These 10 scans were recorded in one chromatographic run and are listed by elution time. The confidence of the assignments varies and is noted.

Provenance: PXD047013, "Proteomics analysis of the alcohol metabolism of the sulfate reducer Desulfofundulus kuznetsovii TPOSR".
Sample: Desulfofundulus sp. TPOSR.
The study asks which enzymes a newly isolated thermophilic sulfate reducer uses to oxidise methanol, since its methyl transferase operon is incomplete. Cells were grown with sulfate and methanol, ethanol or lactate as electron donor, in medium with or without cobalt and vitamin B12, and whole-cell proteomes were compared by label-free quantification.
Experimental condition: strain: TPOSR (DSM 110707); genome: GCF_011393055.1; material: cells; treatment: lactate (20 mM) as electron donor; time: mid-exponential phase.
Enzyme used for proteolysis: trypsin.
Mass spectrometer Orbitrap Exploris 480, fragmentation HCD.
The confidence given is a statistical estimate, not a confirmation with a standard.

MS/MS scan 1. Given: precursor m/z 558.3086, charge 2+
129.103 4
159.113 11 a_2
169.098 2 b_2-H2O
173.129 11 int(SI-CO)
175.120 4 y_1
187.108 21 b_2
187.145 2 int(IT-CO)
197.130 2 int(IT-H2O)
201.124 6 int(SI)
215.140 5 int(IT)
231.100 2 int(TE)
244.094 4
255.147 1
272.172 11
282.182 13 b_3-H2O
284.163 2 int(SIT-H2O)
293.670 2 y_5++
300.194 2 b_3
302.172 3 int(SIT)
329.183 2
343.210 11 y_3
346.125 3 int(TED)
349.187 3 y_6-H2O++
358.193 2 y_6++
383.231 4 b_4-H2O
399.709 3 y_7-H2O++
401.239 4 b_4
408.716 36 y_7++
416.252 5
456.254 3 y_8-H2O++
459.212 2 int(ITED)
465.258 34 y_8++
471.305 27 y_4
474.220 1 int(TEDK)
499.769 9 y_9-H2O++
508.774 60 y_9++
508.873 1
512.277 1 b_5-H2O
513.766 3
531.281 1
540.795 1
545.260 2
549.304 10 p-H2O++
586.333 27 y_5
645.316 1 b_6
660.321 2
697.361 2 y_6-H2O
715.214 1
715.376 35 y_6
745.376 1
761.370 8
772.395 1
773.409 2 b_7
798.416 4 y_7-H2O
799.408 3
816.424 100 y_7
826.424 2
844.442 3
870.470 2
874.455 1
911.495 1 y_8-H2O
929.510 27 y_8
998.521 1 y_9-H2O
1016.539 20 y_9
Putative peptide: VSITEDKVS[Dehydrated]R - 90%

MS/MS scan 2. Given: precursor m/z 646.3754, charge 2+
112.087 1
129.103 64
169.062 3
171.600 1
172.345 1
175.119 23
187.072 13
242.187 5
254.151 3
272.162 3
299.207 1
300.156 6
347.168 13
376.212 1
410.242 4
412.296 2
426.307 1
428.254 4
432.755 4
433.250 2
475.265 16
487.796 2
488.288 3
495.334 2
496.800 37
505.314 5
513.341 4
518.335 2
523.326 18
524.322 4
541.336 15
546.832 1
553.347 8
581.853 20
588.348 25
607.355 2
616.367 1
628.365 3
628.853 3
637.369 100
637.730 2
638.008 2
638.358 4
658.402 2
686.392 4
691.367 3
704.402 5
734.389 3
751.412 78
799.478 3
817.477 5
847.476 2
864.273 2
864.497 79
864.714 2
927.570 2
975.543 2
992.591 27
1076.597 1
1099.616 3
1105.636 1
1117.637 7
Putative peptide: no confident match

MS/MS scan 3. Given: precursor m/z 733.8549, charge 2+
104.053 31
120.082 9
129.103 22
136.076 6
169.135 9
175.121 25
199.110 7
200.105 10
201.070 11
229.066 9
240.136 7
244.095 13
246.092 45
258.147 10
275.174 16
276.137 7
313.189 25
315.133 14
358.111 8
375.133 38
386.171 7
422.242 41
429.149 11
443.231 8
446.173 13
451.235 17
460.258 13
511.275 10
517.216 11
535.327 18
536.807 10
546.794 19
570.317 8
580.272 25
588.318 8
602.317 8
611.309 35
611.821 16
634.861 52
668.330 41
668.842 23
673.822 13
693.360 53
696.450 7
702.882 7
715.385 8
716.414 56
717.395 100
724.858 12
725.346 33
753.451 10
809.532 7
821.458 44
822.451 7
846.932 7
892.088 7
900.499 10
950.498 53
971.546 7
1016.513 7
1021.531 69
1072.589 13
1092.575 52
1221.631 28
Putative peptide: unassigned

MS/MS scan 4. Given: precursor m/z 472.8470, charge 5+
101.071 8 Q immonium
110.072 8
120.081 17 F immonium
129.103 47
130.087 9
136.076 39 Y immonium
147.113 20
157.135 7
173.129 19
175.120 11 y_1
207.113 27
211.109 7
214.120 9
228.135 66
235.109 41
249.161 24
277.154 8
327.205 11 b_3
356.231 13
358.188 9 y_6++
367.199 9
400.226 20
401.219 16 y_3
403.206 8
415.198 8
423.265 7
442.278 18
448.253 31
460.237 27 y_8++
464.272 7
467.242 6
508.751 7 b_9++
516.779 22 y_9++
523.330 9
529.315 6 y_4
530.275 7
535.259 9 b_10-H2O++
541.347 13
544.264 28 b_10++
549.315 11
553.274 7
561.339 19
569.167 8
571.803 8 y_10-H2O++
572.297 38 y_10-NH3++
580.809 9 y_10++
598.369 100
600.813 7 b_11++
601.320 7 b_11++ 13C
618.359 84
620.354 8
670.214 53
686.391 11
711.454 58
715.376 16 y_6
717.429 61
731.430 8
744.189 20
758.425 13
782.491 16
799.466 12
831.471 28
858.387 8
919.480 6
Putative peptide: KTPERD[Dehydrated]GYSAIQLGFGEKPER - 25%; or KTPERDGYS[Dehydrated]AIQLGFGEKPER - 25%; or KT[Dehydrated]PERDGYSAIQLGFGEKPER - 20%; or KTPE[Dehydrated]RDGYSAIQLGFGEKPER - 15%

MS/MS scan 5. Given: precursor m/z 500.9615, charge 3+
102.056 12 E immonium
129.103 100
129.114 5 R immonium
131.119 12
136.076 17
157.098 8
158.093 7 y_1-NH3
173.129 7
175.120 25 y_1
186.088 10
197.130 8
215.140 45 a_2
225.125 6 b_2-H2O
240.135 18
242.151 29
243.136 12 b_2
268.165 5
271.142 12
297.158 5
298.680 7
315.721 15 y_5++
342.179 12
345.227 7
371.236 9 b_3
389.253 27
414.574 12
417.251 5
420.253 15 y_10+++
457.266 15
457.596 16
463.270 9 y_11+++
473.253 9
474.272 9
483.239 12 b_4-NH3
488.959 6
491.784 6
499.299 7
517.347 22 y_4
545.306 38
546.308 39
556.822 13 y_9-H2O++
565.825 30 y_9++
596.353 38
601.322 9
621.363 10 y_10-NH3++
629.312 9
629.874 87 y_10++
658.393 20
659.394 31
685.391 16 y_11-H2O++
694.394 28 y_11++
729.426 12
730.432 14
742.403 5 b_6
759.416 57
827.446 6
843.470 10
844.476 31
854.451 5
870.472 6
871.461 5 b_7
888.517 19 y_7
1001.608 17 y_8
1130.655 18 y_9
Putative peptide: LEKELEELK[Methyl]TVR - 65%

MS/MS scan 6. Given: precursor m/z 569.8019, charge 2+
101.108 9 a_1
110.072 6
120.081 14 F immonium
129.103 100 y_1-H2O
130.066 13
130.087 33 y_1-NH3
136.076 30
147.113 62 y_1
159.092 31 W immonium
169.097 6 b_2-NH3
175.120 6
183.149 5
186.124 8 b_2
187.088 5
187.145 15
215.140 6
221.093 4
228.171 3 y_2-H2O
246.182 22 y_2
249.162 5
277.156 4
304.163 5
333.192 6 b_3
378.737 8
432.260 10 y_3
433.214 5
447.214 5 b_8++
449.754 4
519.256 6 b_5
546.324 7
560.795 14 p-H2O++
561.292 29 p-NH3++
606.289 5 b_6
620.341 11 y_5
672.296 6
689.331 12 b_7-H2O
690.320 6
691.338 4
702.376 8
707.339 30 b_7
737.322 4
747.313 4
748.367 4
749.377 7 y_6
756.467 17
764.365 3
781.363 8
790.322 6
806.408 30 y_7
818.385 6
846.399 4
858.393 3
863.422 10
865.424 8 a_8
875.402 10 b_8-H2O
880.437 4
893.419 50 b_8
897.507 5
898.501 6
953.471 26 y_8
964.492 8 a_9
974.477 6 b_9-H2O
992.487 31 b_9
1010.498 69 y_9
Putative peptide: KGFGESTWVK - 99%

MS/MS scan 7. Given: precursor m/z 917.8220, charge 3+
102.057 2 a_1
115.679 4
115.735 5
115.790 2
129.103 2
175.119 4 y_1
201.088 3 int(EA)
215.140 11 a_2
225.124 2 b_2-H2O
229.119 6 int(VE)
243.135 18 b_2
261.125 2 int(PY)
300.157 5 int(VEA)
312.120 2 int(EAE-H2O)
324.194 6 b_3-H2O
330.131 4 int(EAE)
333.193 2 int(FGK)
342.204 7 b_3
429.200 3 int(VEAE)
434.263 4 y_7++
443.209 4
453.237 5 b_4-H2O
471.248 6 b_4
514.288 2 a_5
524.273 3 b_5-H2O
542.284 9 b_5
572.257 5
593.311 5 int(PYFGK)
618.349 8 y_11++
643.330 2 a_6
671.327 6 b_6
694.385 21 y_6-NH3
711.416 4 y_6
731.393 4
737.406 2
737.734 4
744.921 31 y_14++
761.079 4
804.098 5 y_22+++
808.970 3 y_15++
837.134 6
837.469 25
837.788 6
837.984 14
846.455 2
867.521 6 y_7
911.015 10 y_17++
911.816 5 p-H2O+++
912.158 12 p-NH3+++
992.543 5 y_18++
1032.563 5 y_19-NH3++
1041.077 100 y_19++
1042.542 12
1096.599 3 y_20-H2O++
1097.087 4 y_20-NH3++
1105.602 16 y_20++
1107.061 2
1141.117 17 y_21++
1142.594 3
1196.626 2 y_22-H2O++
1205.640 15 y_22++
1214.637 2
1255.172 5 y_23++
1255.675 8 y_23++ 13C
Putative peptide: ELVEAEPYFGKPGVPGVDRPPTQLR - 99%

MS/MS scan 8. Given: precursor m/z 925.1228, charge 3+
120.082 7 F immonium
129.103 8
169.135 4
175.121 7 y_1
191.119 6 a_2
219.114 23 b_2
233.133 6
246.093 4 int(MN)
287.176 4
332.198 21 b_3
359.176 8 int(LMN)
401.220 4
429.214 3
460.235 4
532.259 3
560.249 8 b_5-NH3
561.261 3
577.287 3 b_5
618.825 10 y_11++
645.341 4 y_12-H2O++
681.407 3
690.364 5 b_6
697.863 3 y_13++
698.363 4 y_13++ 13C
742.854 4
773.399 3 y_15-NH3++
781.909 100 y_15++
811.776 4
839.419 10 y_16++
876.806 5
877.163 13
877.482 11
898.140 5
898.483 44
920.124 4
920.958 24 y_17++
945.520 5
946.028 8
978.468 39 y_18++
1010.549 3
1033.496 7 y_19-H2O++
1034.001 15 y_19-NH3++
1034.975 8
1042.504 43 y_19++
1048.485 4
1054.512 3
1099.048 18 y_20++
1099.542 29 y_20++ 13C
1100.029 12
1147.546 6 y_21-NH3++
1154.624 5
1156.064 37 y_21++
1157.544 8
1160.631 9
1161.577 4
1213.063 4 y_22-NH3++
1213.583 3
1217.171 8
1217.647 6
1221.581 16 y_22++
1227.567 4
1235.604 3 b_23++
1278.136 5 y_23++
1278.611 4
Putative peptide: FALMNLQDYDPASAPGREAHTLAD[Methyl]R - 45%; or FALMNLQDYDPASAPGRE[Methyl]AHTLADR - 25%; or FALMNLQDYDPASAPGR[Methyl]EAHTLADR - 20%

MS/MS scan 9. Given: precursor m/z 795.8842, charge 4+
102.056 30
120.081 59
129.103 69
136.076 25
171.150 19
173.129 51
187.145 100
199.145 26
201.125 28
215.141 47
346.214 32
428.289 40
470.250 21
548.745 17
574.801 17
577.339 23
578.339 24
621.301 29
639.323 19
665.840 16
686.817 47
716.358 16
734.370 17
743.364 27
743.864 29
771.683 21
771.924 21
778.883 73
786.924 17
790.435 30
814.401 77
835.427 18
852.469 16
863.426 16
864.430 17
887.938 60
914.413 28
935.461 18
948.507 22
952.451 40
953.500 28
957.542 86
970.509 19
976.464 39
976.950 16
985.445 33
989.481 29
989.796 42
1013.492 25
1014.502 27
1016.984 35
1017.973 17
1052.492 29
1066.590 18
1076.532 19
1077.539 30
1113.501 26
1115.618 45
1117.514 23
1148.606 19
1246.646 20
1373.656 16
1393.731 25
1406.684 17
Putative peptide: none found

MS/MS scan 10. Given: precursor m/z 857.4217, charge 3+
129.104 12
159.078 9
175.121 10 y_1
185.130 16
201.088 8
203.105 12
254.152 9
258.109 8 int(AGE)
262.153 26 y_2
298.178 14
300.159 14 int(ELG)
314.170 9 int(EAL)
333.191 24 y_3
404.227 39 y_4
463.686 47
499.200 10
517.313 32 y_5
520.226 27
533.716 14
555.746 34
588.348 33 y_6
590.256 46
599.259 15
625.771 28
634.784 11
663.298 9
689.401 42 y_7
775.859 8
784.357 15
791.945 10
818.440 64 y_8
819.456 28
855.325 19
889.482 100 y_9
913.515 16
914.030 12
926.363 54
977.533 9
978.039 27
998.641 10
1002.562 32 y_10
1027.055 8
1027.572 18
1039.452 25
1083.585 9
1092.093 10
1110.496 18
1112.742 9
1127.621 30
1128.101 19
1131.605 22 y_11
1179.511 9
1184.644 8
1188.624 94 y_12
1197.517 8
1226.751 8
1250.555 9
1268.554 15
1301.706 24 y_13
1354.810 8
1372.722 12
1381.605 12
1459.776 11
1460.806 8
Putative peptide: NHSDSAGEALASELGELAETALAASR - 99%